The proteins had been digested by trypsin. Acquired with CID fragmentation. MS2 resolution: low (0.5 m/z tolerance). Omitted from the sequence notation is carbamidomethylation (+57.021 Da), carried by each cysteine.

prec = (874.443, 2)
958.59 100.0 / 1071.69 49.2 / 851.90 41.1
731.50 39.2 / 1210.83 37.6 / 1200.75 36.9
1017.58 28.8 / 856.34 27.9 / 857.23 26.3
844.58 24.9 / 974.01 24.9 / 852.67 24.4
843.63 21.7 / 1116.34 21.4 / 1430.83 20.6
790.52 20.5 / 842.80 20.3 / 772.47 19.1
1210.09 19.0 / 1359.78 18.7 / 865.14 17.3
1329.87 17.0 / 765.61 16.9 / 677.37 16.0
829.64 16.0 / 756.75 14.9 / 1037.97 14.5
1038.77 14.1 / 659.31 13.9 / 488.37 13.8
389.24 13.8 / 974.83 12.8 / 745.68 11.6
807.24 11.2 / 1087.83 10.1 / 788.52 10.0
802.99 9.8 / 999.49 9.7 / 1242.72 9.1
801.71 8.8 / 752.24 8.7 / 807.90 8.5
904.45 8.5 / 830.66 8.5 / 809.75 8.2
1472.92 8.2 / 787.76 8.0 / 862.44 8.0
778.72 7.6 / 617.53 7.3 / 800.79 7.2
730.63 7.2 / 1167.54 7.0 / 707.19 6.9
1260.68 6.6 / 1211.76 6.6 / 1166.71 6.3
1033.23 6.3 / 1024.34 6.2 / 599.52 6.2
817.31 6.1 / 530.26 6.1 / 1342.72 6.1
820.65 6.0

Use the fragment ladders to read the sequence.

The neutral mass calculated from the precursor m/z 874.443 and charge 2+ is 1746.871 Da.

y series | from C-terminus | start H2O + H+ (19.018):
y ion 389.24: +370.22 = an unread stretch
y ion 488.37: +99.13 = V
y ion 617.53: +129.16 = E
y ion 731.50: +113.97 = N
y ion 844.58: +113.08 = L/I
y ion 958.59: +114.01 = N
y ion 1071.69: +113.10 = L/I
y ion 1200.75: +129.06 = E
y ion 1329.87: +129.12 = E
y ion 1430.83: +100.96 = T
Subtracting the last y ion from MH+: 317.05 = a gap consistent with M + W

With a proton (1.007) as the starting point, the b ladder from the N-terminus reads:
b ion 677.37: +676.36 = an unread stretch
b ion 790.52: +113.15 = L/I
b ion 904.45: +113.93 = N
b ion 1017.58: +113.13 = L/I
b ion 1260.68: +243.10 = a gap consistent with D + K/Q, or E + N, or G + W, or R + S
b ion 1359.78: +99.10 = V
b ion 1472.92: +113.14 = L/I
Remaining mass between the last b ion and MH+ - H2O: 256.95 = a gap consistent with A + W, or C(+57.02) + P, or E + K/Q, or R + T

From these steps alone: (317.05 Da)TEELNLNEVL(256.95 Da). I and L are not distinguished.

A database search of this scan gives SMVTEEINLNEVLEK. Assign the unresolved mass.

The gap of 317.05 is SMV, calculated 317.141.
The gap of 256.95 is EK, calculated 257.138.
Whole peptide: calculated 1746.871 Da, measured 1746.871.

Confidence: 99%
Peak annotations:
m/z 389.24: y(3)
m/z 488.37: y(4)
m/z 530.26: b(5)-H2O
m/z 599.52: y(5)-H2O
m/z 617.53: y(5)
m/z 659.31: b(6)-H2O
m/z 677.37: b(6)
m/z 707.19: y(12)-H2O 2+
m/z 731.50: y(6)
m/z 765.61: y(13) 2+
m/z 772.47: b(7)-H2O
m/z 790.52: b(7)
m/z 844.58: y(7)
m/z 904.45: b(8)
m/z 958.59: y(8)
m/z 999.49: b(9)-H2O
m/z 1017.58: b(9)
m/z 1071.69: y(9)
m/z 1200.75: y(10)
m/z 1242.72: b(11)-H2O
m/z 1260.68: b(11)
m/z 1329.87: y(11)
m/z 1342.72: b(12)-NH3
m/z 1359.78: b(12)
m/z 1430.83: y(12)
m/z 1472.92: b(13)